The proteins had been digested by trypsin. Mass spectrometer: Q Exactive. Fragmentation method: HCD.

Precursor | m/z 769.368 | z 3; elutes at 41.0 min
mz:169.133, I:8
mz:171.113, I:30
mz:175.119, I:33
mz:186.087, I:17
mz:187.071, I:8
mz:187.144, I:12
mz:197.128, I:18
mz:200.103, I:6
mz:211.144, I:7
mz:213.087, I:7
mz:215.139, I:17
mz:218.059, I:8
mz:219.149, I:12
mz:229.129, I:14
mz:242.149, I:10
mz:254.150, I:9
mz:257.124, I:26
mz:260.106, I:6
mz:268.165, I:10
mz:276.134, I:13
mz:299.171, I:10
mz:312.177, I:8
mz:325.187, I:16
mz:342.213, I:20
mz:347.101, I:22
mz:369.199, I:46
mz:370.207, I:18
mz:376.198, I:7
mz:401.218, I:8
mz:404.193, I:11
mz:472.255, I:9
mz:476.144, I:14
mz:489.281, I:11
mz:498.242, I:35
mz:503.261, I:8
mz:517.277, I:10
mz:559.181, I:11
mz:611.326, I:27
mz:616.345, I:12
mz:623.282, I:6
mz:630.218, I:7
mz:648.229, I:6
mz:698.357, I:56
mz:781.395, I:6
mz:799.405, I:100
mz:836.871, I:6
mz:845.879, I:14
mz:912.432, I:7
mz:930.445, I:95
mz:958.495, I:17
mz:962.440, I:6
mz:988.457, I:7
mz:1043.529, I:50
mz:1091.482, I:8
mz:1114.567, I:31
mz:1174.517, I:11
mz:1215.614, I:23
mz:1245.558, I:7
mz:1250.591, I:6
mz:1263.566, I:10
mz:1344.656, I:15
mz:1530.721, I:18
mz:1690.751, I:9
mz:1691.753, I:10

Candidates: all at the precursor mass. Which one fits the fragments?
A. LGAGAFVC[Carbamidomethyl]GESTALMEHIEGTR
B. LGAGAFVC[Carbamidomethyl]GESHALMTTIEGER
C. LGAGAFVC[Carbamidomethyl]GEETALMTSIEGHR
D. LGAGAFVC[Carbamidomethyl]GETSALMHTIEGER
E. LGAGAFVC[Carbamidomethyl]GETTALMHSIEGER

Answer: C

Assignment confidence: very strong
Annotation:
| m/z | ion |
|---|---|
| 171.113 | b2 |
| 175.119 | y1 |
| 186.087 | internal GAG |
| 187.071 | internal GE |
| 200.103 | internal AGA |
| 218.059 | internal C[Carbamidomethyl]G |
| 242.149 | b3 |
| 257.124 | internal GAGA |
| 260.106 | internal VC[Carbamidomethyl] |
| 276.134 | internal GAF |
| 299.171 | b4 |
| 312.177 | y2 |
| 342.213 | a5 |
| 347.101 | internal C[Carbamidomethyl]GE |
| 369.199 | y3 |
| 370.207 | b5 |
| 476.144 | internal C[Carbamidomethyl]GEE |
| 489.281 | a6 |
| 498.242 | y4 |
| 517.277 | b6 |
| 611.326 | y5 |
| 616.345 | b7 |
| 698.357 | y6 |
| 781.395 | y7-18 |
| 799.405 | y7 |
| 836.871 | y15-18^2+ |
| 845.879 | y15^2+ |
| 912.432 | y8-18 |
| 930.445 | y8 |
| 962.440 | b10 |
| 1043.529 | y9 |
| 1091.482 | b11 |
| 1114.567 | y10 |
| 1174.517 | b12-18 |
| 1215.614 | y11 |
| 1245.558 | b13-18 |
| 1263.566 | b13 |
| 1344.656 | y12 |
| 1530.721 | y14 |
| 1690.751 | y15 |
| 1691.753 | y15 isotope |